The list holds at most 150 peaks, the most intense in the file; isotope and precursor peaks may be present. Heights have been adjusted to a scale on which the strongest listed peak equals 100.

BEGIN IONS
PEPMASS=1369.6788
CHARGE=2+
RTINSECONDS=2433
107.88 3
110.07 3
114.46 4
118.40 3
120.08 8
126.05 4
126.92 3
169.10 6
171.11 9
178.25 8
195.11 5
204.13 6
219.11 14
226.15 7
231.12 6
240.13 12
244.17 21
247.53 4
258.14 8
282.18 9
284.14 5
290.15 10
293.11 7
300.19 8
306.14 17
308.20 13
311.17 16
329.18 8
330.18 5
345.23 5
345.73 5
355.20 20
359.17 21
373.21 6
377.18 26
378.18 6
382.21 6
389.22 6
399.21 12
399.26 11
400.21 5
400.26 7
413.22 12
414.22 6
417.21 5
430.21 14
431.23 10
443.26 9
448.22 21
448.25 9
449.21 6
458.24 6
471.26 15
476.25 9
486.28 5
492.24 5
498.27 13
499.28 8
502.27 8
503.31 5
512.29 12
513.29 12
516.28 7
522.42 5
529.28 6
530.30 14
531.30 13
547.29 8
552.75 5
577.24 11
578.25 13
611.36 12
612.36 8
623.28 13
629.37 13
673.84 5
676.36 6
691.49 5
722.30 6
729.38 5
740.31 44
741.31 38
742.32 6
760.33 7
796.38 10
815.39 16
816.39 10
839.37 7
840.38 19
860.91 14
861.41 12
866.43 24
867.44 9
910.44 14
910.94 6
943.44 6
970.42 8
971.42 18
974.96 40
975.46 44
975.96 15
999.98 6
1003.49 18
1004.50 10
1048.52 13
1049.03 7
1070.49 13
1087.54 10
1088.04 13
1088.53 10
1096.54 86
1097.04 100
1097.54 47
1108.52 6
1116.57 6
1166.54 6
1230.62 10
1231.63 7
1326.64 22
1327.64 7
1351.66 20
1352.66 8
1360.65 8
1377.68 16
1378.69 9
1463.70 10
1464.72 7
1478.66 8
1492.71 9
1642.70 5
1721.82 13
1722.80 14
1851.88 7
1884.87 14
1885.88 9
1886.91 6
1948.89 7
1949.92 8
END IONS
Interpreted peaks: imm. H at 110.07 | imm. F at 120.08 | b2 at 171.11 | y2-H2O at 226.15 | b3-H2O at 240.13 | y2 at 244.17 | b3 at 258.14 | internal AFA at 290.15 | internal SAF at 306.14 | internal PPI at 308.20 | b4-H2O at 311.17 | b4 at 329.18 | y3-H2O at 355.20 | y3 at 373.21 | internal SAFA at 377.18 | internal SAFA M+1 at 378.18 | internal FAPP at 413.22 | internal FAPP M+1 at 414.22 | a5 at 448.25 | b5-H2O at 458.24 | internal PPIY at 471.26 | b5 at 476.25 | b6-H2O at 529.28 | b6 at 547.29 | y6 at 729.38 | y7 at 866.43 | y7 M+1 at 867.44 | y8 at 1003.49 | y8 M+1 at 1004.50 | y18-H2O(2+) at 1087.54 | y18-H2O(2+) M+1 at 1088.04 | y18-H2O(2+) M+2 at 1088.53 | y18(2+) at 1096.54 | y18(2+) M+1 at 1097.04 | y18(2+) M+2 at 1097.54 | y9 at 1116.57 | y10 at 1230.62 | y10 M+1 at 1231.63 | y11 at 1377.68 | y11 M+1 at 1378.69 | y12 at 1492.71 | y14 at 1721.82 | y15 at 1884.87 | y15 M+1 at 1885.88
Candidate sequences: {"AVSAFAPPIYTQDFNLHHQEVEPK": 0.99}
Mods: none
Elemental formula: C126H184N32O37
Share of listed intensity explained: 41%
Bonds covered: 16 of 23
Observed mass: 2737.343 Da
Residues the ladder does not order: A1-V2, P7-I9, T11-Q12, Q19-V21, P23-K24

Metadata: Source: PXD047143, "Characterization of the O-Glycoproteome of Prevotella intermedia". Species of origin: Prevotella intermedia ATCC 25611 = DSM 20706. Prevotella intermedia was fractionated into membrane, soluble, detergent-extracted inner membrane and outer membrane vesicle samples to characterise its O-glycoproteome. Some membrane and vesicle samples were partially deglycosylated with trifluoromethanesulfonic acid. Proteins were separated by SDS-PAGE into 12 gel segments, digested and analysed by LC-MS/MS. Sample conditions: strain: ATCC 25611. Protein digestion was performed with trypsin. The instrument used was Orbitrap Fusion Lumos.